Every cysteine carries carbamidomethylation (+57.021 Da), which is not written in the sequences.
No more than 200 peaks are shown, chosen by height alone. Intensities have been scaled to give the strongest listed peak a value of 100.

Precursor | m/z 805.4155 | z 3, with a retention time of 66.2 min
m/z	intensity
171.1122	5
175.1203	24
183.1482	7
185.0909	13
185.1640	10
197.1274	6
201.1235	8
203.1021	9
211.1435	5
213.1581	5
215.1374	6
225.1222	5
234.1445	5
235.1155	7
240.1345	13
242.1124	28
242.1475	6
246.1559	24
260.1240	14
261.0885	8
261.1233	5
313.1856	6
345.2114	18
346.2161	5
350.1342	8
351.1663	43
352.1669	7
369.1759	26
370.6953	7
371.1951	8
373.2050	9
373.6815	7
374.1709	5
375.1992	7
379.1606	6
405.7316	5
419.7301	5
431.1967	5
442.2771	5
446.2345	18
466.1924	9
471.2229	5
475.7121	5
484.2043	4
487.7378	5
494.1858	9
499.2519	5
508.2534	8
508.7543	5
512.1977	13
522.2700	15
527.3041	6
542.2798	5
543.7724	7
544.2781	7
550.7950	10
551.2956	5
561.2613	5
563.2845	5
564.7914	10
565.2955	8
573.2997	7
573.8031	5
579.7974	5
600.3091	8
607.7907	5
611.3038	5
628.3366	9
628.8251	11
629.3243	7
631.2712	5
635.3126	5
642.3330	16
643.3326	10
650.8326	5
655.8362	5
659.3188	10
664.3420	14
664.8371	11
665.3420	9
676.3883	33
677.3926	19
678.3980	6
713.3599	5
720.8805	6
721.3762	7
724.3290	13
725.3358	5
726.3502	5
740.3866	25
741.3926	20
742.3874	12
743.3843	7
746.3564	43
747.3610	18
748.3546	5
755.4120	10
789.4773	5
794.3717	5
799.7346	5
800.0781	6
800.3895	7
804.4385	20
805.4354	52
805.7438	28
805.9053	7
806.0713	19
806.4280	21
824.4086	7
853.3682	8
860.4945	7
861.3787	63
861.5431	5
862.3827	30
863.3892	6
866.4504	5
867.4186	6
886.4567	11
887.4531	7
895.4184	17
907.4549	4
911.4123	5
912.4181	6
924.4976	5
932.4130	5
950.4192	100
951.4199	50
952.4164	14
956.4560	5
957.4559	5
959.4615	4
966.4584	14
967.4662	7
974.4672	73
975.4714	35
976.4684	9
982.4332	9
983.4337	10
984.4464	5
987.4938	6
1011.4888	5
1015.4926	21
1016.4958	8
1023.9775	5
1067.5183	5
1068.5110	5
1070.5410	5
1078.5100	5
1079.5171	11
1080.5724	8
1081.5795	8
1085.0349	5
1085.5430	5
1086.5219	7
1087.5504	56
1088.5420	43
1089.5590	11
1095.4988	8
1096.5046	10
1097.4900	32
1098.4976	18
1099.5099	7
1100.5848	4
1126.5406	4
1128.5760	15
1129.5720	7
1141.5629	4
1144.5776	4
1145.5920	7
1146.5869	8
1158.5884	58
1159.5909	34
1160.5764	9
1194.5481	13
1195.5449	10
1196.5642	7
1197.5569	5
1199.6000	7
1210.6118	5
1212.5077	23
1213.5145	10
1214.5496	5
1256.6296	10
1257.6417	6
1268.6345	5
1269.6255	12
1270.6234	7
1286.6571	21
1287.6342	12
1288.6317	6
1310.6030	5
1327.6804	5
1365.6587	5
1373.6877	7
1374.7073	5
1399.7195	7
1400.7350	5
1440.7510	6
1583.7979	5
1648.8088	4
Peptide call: RQNKDLMELQALIDSHFEAR
Estimated probability: 0.99
Mods: none
Formula: C103H168N32O33S
Intensity explained: 37%
Species: Mus musculus
Residues whose order the peaks leave open: R1-K4
Marked peaks: y1 = 175.1203; y2 = 246.1559; y3 = 375.1992; y4 = 522.2700; y5 = 659.3188; y6 = 746.3564; y6++ = 373.6815; y7 = 861.3787; y7++ = 431.1967; y8 = 974.4672; y8++ = 487.7378; y9 = 1087.5504; y9++ = 544.2781; y10 = 1158.5884; y10++ = 579.7974; y11 = 1286.6571; y12 = 1399.7195; b4 = 527.3041; b5 = 642.3330; b6 = 755.4120; b7 = 886.4567; b8 = 1015.4926; b8++ = 508.2534; b9 = 1128.5760; b9++ = 564.7914; b10 = 1256.6296; b10++ = 628.8251; b11 = 1327.6804; b11++ = 664.3420; b12 = 1440.7510; b12++ = 720.8805; b18++ = 1085.0349; y8-H2O = 956.4560; y8-NH3 = 957.4559; y9-NH3 = 1070.5410; y10-NH3 = 1141.5629; y11-H2O = 1268.6345; y11-NH3 = 1269.6255; y11-NH3++ = 635.3126; b8-H2O++ = 499.2519; b11-NH3++ = 655.8362; a9 = 1100.5848; parent-NH3+++ = 799.7346; internal LQA = 313.1856; internal LME = 374.1709; b8++ M+1 = 508.7543; b9++ M+1 = 565.2955; b10++ M+1 = 629.3243; b5 M+1 = 643.3326; b12++ M+1 = 721.3762; y6 M+1 = 747.3610; y7 M+1 = 862.3827; y7 M+2 = 863.3892; b7 M+1 = 887.4531; y8 M+1 = 975.4714; y8 M+2 = 976.4684; b8 M+1 = 1016.4958; b18++ M+1 = 1085.5430; b9 M+1 = 1129.5720; y10 M+1 = 1159.5909; b10 M+1 = 1257.6417; y11-NH3 M+1 = 1270.6234; y12 M+1 = 1400.7350

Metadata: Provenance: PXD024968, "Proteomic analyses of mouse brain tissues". Sample: Mus musculus. Protein cleavage by trypsin. MS2 spectra: HCD, acquired on Q Exactive HF.